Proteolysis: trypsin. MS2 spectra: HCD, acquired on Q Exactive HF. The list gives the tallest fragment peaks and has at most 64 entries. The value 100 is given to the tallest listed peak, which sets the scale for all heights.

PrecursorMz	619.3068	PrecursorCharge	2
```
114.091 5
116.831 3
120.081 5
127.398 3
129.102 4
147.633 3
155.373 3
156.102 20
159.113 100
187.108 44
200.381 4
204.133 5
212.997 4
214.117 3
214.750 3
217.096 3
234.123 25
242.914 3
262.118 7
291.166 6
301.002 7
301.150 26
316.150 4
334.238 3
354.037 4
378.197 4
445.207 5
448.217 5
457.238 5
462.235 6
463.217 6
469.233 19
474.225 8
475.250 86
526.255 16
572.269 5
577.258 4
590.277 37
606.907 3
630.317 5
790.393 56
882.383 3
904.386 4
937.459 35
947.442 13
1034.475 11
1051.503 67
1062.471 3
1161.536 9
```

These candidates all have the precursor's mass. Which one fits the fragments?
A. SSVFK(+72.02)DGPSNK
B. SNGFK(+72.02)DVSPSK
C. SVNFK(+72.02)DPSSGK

SVNFK(+72.02)DPSSGK, candidate C.

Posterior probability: 0.90
Ions assigned:
y2: 204.133
y3: 291.166
y4: 378.197
y5: 475.250
y6: 590.277
y7: 790.393
y8: 937.459
y8^2: 469.233
y9: 1051.503
y9^2: 526.255
b2: 187.108
b3: 301.150
b4: 448.217
b8: 947.442
b8^2: 474.225
b9: 1034.475
y1-18: 129.102
y5-18: 457.238
y6-18: 572.269
b5-18: 630.317
a2: 159.113
internal VN: 214.117
internal NF-28: 234.123
internal NF: 262.118
internal K(+72.02)D: 316.150
internal NFK(+72.02): 462.235
internal FK(+72.02)D: 463.217
internal NFK(+72.02)D: 577.258
imm. F: 120.081